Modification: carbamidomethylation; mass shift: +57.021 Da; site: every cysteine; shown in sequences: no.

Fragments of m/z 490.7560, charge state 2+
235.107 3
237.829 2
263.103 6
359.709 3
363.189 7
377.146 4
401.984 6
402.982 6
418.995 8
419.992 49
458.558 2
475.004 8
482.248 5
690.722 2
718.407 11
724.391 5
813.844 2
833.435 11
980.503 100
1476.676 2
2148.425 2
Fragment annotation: y3 363.189 | y6 718.407 | y6 2+ 359.709 | y7 833.435 | b2 263.103 | b3 377.146 | a2 235.107 | precursor-NH3 2+ 482.248 | precursor 980.503
Hits:
1. FDNIKSEK | 0.99
Formula: C43H69N11O15
Calculated mass: 979.4975 Da
Precursor mass error: -0.0 ppm
Matched intensity: 62%
Bond coverage: 4 of 7
Source protein: Alpha/beta hydrolase (SAMN05444388_10819, A0A1M5R5F9)
Position in protein: 25-32
Neutral mass: 979.497 Da
Stretches of unproven order: I4-K5, S6-K8

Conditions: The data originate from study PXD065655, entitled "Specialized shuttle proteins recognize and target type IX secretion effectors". Source organism: Flavobacterium johnsoniae. Digestion enzyme: trypsin. The spectra were recorded on Q Exactive Plus. Charge deconvolution was applied to those fragments whose charge was readable.